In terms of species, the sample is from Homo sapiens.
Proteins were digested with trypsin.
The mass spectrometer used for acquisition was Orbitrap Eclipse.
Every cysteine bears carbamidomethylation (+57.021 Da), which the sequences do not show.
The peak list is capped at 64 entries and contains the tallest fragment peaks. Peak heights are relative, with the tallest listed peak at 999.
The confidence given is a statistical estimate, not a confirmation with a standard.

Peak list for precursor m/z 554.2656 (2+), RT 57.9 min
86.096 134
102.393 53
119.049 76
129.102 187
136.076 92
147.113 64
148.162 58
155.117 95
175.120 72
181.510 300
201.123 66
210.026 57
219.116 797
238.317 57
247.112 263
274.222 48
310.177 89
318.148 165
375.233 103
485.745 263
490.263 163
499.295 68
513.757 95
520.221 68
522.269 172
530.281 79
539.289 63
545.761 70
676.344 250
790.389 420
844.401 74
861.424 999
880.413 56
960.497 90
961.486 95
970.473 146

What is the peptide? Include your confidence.
M(ox)VANWDSLR, probability 99%

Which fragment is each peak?
- y7, 861.424
- a2, 219.116
- y6, 790.389
- b2, 247.112
- y5, 676.344
- parent-CH4SO^2, 522.269
- b3, 318.148
- y4, 490.263
- Imm-L/I, 86.096
- y3, 375.233
- y8, 960.497
- y7-NH3, 844.401
- y1, 175.120
- parent-NH3^2, 545.761
- SL internal, 201.123

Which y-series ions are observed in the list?
y1, y3, y4, y5, y6, y7 and y8.